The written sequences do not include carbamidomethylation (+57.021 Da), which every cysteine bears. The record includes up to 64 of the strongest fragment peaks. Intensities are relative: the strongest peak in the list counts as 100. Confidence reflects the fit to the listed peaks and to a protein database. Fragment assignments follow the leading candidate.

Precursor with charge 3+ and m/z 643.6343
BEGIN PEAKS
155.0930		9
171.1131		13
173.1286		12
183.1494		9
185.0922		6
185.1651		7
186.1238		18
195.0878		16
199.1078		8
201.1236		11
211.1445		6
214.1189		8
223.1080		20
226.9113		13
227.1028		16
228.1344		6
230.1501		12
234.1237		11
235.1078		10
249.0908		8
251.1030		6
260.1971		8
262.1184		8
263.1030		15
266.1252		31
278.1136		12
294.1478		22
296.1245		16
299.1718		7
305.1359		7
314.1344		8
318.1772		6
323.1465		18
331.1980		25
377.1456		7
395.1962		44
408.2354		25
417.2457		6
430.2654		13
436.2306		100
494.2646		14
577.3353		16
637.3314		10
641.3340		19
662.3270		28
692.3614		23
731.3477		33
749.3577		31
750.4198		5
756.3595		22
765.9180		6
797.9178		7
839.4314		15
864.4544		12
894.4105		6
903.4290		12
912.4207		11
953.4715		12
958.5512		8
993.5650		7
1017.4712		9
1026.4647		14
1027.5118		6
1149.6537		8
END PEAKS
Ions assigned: 294.1478: y2 +M[+15.9949]K, 395.1962: y3 +T, 494.2646: y4 +V, 641.3340: y5 +F, 756.3595: y6 +D, 903.4290: y7 +F, 1017.4712: y8 +N, 266.1252: b2 +HQ, 323.1465: b3 +G, 436.2306: b4 +L, 662.3270: b6 +PE, 749.3577: b7 +S, 912.4207: b8 +Y, 1026.4647: b9 +N, 230.1501: y2-CH4SO, 331.1980: y3-CH4SO, 430.2654: y4-CH4SO, 577.3353: y5-CH4SO, 692.3614: y6-CH4SO, 839.4314: y7-CH4SO, 953.4715: y8-CH4SO, 305.1359: b3-H2O, 731.3477: b7-H2O, 894.4105: b8-H2O, 408.2354: a4, 171.1131: internal GL, 173.1286: internal VT-CO, 183.1494: internal LP-CO, 199.1078: internal PE-CO, 201.1236: internal VT, 211.1445: internal LP, 223.1080: internal SY-CO, 227.1028: internal PE, 234.1237: internal NF-CO, 235.1078: internal FD-CO, 249.0908: internal TM[+15.9949], 251.1030: internal SY, 262.1184: internal NF, 263.1030: internal FD, 278.1136: internal YN, 296.1245: internal PES-H2O, 299.1718: internal QGL, 314.1344: internal PES, 377.1456: internal NFD
Putative peptide: HQGLPESYNFDFVTM[+15.9949]K - very strong
Modifications: oxidation on M15; Chemical formula: C87H125N21O27S; Error: +1.9 ppm; Intensity explained: 81%; Bonds covered: 12 of 15; Observed mass: 1927.881 Da; Stretches of unproven order: H1-Q2, P5-E6, M15-K16

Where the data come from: The enzyme used for digestion was trypsin. Setup: Orbitrap Exploris 480, HCD.